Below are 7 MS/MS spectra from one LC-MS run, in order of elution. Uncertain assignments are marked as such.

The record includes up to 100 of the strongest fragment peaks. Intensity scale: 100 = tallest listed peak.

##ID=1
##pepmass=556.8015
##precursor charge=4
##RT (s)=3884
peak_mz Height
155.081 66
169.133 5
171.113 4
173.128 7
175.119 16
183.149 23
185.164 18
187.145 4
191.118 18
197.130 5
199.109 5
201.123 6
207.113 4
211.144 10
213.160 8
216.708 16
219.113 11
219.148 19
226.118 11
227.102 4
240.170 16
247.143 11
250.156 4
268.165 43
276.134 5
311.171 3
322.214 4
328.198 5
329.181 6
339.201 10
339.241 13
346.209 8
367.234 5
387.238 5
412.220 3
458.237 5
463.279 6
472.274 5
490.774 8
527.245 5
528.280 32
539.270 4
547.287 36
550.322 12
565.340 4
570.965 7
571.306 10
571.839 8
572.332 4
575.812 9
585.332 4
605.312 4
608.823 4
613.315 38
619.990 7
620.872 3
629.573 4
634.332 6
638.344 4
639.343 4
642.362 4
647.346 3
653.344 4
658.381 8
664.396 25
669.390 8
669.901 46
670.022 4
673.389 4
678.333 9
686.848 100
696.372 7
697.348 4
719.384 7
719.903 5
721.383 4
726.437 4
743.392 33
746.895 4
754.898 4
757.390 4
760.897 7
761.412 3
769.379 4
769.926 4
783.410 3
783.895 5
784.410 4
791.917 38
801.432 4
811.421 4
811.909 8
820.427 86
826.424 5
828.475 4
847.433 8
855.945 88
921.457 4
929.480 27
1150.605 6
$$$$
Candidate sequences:
  GPLVFAGPIFMNHREQALAR - confident, 99%
Error: +1.5 ppm
Backbone bonds with an ion: 11 of 19
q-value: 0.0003
What each peak is: b(2) at 155.081, y(1) at 175.119, internal PL-CO at 183.149, internal LV-CO at 185.164, internal FA-CO at 191.118, internal PL at 211.144, internal LV at 213.160, internal FA at 219.113, internal VF-CO at 219.148, internal AGP at 226.118, a(3) at 240.170, internal VF at 247.143, b(3)-H2O at 250.156, b(3) at 268.165, internal FAG at 276.134, internal AGPI at 339.201, a(4) at 339.241, b(4) at 367.234, y(11)+++ at 458.237, y(8)++ at 490.774, y(13)+++ at 528.280, y(14)+++ at 547.287, y(15)+++ at 570.965, y(10)++ at 613.315, y(16)+++ at 619.990, b(7) at 642.362, y(11)-NH3++ at 678.333, y(11)++ at 686.848, y(12)++ at 743.392, b(14)-NH3++ at 760.897, y(13)-NH3++ at 783.410, y(13)++ at 791.917, y(14)-H2O++ at 811.421, y(14)-NH3++ at 811.909, y(14)++ at 820.427, y(15)-NH3++ at 847.433, y(15)++ at 855.945, y(16)++ at 929.480

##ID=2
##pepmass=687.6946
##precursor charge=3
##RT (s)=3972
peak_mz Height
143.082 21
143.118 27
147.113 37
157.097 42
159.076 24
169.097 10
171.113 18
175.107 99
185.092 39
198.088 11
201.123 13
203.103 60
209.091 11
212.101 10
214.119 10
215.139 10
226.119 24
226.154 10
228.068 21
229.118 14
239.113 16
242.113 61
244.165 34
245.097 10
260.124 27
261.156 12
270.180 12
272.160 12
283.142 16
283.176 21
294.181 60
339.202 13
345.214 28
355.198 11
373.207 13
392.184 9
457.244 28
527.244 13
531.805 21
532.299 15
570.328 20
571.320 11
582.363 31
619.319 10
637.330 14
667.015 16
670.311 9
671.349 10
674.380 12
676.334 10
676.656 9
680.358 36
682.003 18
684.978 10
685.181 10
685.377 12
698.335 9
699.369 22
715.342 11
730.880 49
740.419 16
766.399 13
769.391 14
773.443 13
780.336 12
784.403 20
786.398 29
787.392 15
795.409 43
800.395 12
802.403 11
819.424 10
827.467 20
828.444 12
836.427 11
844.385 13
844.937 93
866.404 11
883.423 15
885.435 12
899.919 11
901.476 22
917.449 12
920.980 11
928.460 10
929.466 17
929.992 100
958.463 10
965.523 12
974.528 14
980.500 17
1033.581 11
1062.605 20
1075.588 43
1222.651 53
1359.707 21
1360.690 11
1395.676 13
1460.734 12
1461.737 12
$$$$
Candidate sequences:
  TTGIVETHFTFKELYFK - confident, 99%
Error: +0.0 ppm
Backbone bonds with an ion: 15 of 16
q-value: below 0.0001
What each peak is: internal GI-CO at 143.118, y(1) at 147.113, internal TG at 159.076, internal GI at 171.113, a(2) at 175.107, b(2)-H2O at 185.092, internal VE-CO at 201.123, b(2) at 203.103, internal VE at 229.118, internal TH at 239.113, b(3)-H2O at 242.113, b(3) at 260.124, internal GIV at 270.180, internal TGI at 272.160, y(2) at 294.181, a(4) at 345.214, b(4)-H2O at 355.198, b(4) at 373.207, y(3) at 457.244, y(4) at 570.328, y(10)-H2O++ at 671.349, y(10)++ at 680.358, y(5) at 699.369, y(11)++ at 730.880, y(12)-H2O++ at 786.398, y(12)++ at 795.409, y(6) at 827.467, y(13)-NH3++ at 836.427, y(13)++ at 844.937, y(14)++ at 901.476, y(15)-H2O++ at 920.980, y(15)++ at 929.992, y(7) at 974.528, y(8) at 1075.588, y(9) at 1222.651, y(10) at 1359.707

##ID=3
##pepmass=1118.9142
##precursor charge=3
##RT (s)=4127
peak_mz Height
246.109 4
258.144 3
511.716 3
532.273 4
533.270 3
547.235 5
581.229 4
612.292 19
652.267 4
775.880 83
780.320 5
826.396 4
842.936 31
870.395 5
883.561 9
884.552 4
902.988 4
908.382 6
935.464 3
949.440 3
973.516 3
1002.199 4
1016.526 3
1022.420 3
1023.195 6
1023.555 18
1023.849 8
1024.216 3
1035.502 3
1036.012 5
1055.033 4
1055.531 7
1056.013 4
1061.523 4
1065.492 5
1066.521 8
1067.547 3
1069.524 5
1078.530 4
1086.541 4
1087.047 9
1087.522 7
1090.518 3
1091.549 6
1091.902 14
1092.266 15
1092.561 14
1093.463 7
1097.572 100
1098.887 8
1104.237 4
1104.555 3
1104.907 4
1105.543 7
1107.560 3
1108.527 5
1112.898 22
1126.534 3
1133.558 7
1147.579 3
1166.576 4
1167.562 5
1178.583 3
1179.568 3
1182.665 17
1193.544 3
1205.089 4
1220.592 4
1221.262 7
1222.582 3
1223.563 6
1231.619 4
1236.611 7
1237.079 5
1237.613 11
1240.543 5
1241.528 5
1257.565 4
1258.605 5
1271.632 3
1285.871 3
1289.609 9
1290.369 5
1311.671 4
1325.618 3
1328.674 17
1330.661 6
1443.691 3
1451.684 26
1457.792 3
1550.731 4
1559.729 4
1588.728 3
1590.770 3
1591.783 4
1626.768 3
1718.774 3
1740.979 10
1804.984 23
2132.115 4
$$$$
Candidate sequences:
  ASEPAGGPRREDIVDTM[Oxidation]VFKPSDVLLVHFR - possible, 60%
What each peak is: b(12)++ at 612.292, b(15)++ at 775.880, b(16)++ at 826.396, y(7) at 883.561, y(15)++ at 902.988, b(18)++ at 949.440, b(20)-NH3++ at 1078.530, b(20)++ at 1087.047, b(11)-H2O at 1090.518, precursor-CH4SO+++ at 1097.572, precursor-H2O+++ at 1112.898, y(10) at 1182.665, b(12) at 1223.563, b(23)++ at 1236.611, b(15) at 1550.731, y(15)-CH4SO at 1740.979, y(15) at 1804.984, y(18) at 2132.115

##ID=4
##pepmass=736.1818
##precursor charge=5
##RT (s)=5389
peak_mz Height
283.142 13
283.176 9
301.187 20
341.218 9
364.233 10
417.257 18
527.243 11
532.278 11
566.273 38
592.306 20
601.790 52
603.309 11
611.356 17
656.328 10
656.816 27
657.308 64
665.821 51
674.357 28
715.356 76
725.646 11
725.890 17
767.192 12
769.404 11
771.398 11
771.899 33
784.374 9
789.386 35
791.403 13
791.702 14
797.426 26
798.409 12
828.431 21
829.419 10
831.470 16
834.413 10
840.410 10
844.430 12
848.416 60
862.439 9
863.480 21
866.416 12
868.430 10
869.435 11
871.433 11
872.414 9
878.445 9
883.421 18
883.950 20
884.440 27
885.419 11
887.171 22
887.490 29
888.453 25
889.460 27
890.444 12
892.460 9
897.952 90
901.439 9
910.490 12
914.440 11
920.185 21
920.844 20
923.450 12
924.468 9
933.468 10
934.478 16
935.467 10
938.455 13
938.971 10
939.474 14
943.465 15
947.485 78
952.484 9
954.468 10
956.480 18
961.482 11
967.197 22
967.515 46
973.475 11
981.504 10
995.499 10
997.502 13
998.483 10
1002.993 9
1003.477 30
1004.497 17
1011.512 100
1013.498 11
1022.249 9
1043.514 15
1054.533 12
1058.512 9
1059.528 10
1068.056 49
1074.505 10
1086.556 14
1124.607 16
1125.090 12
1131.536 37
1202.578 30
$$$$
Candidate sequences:
  KGNTPLWLASNGGHFDVVQLLVQAGADVDAADNRK - confident, 99%
Error: -0.9 ppm
Backbone bonds with an ion: 18 of 34
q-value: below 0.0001
What each peak is: b(3)-NH3 at 283.142, internal VQL at 341.218, y(3) at 417.257, y(4) at 532.278, y(11)++ at 566.273, y(12)++ at 601.790, b(6) at 611.356, y(13)-H2O++ at 656.816, y(13)-NH3++ at 657.308, y(13)++ at 665.821, y(6) at 674.357, y(14)++ at 715.356, y(15)++ at 771.899, y(7) at 789.386, b(7) at 797.426, y(16)++ at 828.431, b(16)++ at 848.416, y(8)-NH3 at 871.433, y(17)-NH3++ at 883.950, y(8) at 888.453, y(8) 13C at 889.460, y(17)++ at 892.460, b(17)++ at 897.952, b(18)-NH3++ at 938.971, b(18)-NH3++ 13C at 939.474, b(18)++ at 947.485, b(19)-NH3++ at 1002.993, y(9) at 1003.477, b(19)++ at 1011.512, b(20)-NH3++ at 1059.528, b(20)++ at 1068.056, y(10) at 1074.505, b(21)++ at 1124.607, y(11) at 1131.536, y(12) at 1202.578

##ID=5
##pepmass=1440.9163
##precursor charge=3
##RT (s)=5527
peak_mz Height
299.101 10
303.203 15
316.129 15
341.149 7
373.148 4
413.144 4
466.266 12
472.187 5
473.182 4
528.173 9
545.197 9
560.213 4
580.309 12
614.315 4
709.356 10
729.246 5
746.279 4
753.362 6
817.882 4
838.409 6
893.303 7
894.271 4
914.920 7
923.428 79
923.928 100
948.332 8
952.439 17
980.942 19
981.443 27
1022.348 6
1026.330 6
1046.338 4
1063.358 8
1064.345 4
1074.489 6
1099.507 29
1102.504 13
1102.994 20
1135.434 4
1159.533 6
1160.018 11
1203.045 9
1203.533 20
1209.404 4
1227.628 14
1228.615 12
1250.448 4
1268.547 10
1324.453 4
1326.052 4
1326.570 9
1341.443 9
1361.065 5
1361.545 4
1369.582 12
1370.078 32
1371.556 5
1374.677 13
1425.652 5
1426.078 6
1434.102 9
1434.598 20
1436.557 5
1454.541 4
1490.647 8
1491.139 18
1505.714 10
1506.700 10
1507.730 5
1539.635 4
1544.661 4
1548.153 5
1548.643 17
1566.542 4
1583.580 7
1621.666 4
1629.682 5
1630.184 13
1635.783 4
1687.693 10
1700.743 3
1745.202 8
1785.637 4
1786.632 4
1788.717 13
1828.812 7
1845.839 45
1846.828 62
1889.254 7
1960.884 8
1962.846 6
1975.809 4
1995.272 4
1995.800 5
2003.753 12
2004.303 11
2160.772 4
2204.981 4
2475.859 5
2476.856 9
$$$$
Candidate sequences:
  WEGGDSNSDDYDLESDMSNGWDPNEMFKFNEENYGVK - confident, 99%
Error: +3.5 ppm
Backbone bonds with an ion: 28 of 36
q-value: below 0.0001
What each peak is: y(3) at 303.203, b(2) at 316.129, internal PNE at 341.149, b(3) at 373.148, y(4) at 466.266, internal PNEM at 472.187, internal NGWD at 473.182, b(5) at 545.197, y(5) at 580.309, y(10)++ at 614.315, y(6) at 709.356, b(7)-NH3 at 729.246, b(7) at 746.279, y(12)++ at 753.362, y(13)++ at 817.882, y(7) at 838.409, y(15)-NH3++ at 914.920, y(15)++ at 923.428, y(15)++ 13C at 923.928, b(9) at 948.332, y(8) at 952.439, y(16)++ at 980.942, y(16)++ 13C at 981.443, b(10)-NH3 at 1046.338, b(10) at 1063.358, y(9) at 1099.507, y(18)++ at 1102.504, y(19)++ at 1159.533, y(20)++ at 1203.045, b(11)-NH3 at 1209.404, y(21)++ at 1268.547, y(22)++ at 1326.052, b(12) at 1341.443, y(23)-NH3++ at 1361.065, y(23)++ at 1369.582, y(23)++ 13C at 1370.078, y(11) at 1374.677, y(24)++ at 1434.102, y(24)++ 13C at 1434.598, b(13) at 1454.541, y(25)++ at 1490.647, y(25)++ 13C at 1491.139, y(12) at 1505.714, y(26)-NH3++ at 1539.635, y(26)++ at 1548.153, y(26)++ 13C at 1548.643, b(14)-NH3 at 1566.542, b(14) at 1583.580, y(27)++ at 1629.682, y(27)++ 13C at 1630.184, b(16) at 1785.637, b(16) 13C at 1786.632, y(15)-NH3 at 1828.812, y(15) at 1845.839, y(15) 13C at 1846.828, y(16) at 1960.884, b(22) at 2475.859, b(22) 13C at 2476.856

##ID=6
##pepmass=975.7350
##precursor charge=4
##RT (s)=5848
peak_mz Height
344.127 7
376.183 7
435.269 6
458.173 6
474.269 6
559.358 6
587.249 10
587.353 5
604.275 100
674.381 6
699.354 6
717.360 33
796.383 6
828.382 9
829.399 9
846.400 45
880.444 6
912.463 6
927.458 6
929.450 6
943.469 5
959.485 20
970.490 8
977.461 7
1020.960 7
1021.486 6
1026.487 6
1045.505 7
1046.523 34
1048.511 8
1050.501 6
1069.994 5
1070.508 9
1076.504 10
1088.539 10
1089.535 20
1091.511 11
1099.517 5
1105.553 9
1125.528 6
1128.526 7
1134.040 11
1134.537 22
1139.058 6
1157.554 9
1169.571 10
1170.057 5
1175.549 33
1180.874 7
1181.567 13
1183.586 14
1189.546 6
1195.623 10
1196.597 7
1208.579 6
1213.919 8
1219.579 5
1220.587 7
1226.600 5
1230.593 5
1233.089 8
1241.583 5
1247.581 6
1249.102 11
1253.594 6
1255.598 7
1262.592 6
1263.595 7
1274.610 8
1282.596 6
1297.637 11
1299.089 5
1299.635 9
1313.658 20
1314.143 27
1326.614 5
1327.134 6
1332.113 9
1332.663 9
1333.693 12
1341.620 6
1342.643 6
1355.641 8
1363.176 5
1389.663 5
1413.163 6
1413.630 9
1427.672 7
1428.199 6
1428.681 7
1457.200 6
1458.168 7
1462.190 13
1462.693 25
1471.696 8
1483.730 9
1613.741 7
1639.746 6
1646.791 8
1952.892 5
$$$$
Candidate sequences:
  IFVGGLSPDTPEEKIREYFGGFGEVESIELPMDNK - probable, 90%
Error: +3.4 ppm
Backbone bonds with an ion: 15 of 34
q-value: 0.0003
What each peak is: internal PMD at 344.127, y(3) at 376.183, b(5) at 474.269, a(6) at 559.358, y(5)-NH3 at 587.249, b(6) at 587.353, y(5) at 604.275, b(7) at 674.381, y(6)-H2O at 699.354, y(6) at 717.360, y(7)-H2O at 828.382, y(7) at 846.400, y(8) at 959.485, y(9) at 1046.523, y(10)-H2O at 1157.554, y(10) at 1175.549, b(33)+++ at 1213.919, b(23)++ at 1249.102, y(11) at 1274.610, b(24)++ at 1313.658, b(13) at 1342.643, b(25)++ at 1363.176, b(26)++ at 1427.672, y(25)++ at 1457.200, b(27)-H2O++ at 1462.190, b(27)-NH3++ at 1462.693, y(28)++ at 1613.741, y(15)-H2O at 1646.791

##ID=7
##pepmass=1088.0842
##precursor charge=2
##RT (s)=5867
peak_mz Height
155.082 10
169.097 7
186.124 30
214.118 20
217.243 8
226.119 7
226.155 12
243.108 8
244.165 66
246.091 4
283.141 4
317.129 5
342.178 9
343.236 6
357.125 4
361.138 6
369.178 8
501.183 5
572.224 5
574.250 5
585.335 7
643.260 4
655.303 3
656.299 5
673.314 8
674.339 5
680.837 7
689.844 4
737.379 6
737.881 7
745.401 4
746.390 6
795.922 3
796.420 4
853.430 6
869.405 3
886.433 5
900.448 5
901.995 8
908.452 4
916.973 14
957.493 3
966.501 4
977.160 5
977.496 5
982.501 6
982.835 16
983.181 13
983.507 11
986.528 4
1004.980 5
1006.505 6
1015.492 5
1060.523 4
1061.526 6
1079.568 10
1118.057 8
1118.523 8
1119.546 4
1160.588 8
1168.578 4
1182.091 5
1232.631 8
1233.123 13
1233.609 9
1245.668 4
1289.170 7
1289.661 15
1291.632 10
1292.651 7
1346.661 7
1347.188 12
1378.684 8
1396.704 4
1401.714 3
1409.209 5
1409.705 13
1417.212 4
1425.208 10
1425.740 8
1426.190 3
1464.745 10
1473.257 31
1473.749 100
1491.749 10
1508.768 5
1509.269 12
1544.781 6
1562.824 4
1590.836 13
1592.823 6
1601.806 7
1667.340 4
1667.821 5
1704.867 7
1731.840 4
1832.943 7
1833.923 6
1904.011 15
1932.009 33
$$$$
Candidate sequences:
  VSADNTVGRFLMSLVNQVPK - confident, 99%
Error: +1.0 ppm
Backbone bonds with an ion: 10 of 19
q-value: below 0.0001
What each peak is: b(2)-H2O at 169.097, internal VN-CO at 186.124, internal VN at 214.118, y(2)-H2O at 226.155, internal NQ at 243.108, y(2) at 244.165, internal VNQ at 342.178, y(3) at 343.236, y(5) at 585.335, b(13)-H2O++ at 680.837, b(13)++ at 689.844, b(14)-H2O++ at 737.379, b(14)-NH3++ at 737.881, b(14)++ at 746.390, b(15)++ at 795.922, b(15)++ 13C at 796.420, b(9) at 900.448, y(16)++ at 901.995, b(17)-NH3++ at 908.452, b(17)++ at 916.973, b(18)-H2O++ at 957.493, b(18)++ at 966.501, y(18)-NH3++ at 986.528, b(19)-NH3++ at 1006.505, precursor-NH3++ at 1079.568, b(11) at 1160.588, b(12) at 1291.632, b(13) at 1378.684, b(14)-H2O at 1473.749, b(14) at 1491.749, b(15) at 1590.836, b(16) at 1704.867, b(17) at 1832.943, a(18) at 1904.011, b(18) at 1932.009

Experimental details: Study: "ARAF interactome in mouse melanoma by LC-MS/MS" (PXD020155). This sample is of Mus musculus origin. Sample details: strain: NRAS-mutated mouse melanoma cells; material: cultured melanoma cells; medium: HAM F-12 with 10% fetal bovine serum; extract: anti-ARAF immunoprecipitation, on-bead tryptic digest. Enzyme: trypsin. Setup: Q Exactive HF-X, HCD.